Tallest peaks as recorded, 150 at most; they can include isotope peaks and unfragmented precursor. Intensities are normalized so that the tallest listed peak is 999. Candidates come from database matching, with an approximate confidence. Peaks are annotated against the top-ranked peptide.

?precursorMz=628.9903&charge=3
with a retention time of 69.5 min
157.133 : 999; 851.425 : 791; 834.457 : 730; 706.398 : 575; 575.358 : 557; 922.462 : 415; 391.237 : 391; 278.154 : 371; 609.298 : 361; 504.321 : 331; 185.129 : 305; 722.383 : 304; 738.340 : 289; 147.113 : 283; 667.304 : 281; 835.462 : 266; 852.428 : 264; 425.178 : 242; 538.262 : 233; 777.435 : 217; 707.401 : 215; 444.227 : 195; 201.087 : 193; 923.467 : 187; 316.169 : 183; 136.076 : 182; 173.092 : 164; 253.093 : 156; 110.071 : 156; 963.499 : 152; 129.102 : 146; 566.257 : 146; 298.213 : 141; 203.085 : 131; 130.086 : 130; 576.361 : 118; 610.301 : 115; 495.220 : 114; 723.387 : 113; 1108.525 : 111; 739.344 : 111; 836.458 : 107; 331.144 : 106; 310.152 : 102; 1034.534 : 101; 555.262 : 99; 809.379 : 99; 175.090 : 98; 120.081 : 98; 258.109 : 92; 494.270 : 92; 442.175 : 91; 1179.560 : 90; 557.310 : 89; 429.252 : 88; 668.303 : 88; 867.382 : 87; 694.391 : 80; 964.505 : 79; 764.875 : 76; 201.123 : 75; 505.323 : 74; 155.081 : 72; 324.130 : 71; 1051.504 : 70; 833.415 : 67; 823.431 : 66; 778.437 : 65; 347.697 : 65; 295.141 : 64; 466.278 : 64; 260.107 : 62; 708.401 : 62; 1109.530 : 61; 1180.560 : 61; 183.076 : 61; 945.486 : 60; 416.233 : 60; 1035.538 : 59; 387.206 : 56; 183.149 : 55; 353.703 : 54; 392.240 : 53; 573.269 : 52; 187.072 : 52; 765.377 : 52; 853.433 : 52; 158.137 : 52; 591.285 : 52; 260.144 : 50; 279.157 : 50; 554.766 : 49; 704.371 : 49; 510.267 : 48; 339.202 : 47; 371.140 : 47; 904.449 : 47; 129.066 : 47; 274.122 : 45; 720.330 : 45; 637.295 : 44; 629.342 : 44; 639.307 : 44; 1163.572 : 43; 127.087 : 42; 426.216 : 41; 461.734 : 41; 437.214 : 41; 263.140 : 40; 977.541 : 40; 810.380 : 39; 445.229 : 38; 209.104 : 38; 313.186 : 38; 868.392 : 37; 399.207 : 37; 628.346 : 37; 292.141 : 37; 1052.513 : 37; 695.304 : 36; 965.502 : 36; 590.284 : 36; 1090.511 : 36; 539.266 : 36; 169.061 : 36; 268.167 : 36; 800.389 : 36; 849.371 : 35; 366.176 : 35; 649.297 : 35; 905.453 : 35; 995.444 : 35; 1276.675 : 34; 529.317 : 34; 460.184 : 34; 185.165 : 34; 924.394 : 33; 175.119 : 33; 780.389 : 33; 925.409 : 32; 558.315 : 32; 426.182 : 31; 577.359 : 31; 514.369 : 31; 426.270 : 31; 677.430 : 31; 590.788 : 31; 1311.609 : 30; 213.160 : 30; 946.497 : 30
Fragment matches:
imm H: 110.071
GA internal: 129.066
y1-H2O: 129.102
y1-NH3: 130.086
y1: 147.113
TA-H2O internal: 155.081
a2: 157.133
a2 iso1: 158.137
EG-H2O internal: 169.061
TA internal: 173.092
AM-CO internal: 175.090
EA-H2O internal: 183.076
b2: 185.129
EG internal: 187.072
EA internal: 201.087
AM internal: 203.085
AH internal: 209.104
HD internal: 253.093
AEG internal: 258.109
GAM internal: 260.107
y2-H2O: 260.144
b3-H2O: 268.167
AMA internal: 274.122
y2: 278.154
y2 iso1: 279.157
TAH-H2O internal: 292.141
ALL internal: 298.213
TAH internal: 310.152
MAL internal: 316.169
AHD internal: 324.130
GAMA internal: 331.144
b4-H2O: 339.202
y6^2: 353.703
HDL internal: 366.176
AMAL internal: 387.206
y3: 391.237
y3 iso1: 392.240
TAHD internal: 425.178
TAHD internal iso1: 426.182
b8^2: 426.216
MALL internal: 429.252
AHDL internal: 437.214
b9^2: 461.734
a5: 466.278
b5: 494.270
HDLE internal: 495.220
y4: 504.321
y4 iso1: 505.323
b11^2: 554.766
y5: 575.358
y5 iso1: 576.361
y5 iso2: 577.359
b12^2: 590.284
b12^2 iso1: 590.788
b6-H2O: 591.285
b6: 609.298
b6 iso1: 610.301
a7: 694.391
b7-H2O: 704.371
y6: 706.398
y6 iso1: 707.401
y6 iso2: 708.401
b7: 722.383
b7 iso1: 723.387
y14^2: 764.875
y14^2 iso1: 765.377
y7: 777.435
y7 iso1: 778.437
y15^2: 800.389
a8: 823.431
b8-H2O: 833.415
y8: 834.457
y8 iso1: 835.462
y8 iso2: 836.458
b8: 851.425
b8 iso1: 852.428
b8 iso2: 853.433
b9-H2O: 904.449
b9-H2O iso1: 905.453
b9: 922.462
b9 iso1: 923.467
y9-H2O: 945.486
y9-H2O iso1: 946.497
y9: 963.499
y9 iso1: 964.505
y9 iso2: 965.502
y10: 1034.534
y10 iso1: 1035.538
b10: 1051.504
b10 iso1: 1052.513
b11-H2O: 1090.511
b11: 1108.525
b11 iso1: 1109.530
y11: 1163.572
b12: 1179.560
b12 iso1: 1180.560
Shortlist: {"AITAHDLEAEGAMALLMK": "firm, 99%"}
Formula: C81H137N21O26S2 | Precursor neutral mass: 1883.949 Da

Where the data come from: The enzyme used for digestion was trypsin. Note that the data were acquired on Orbitrap Exploris 480 with HCD fragmentation.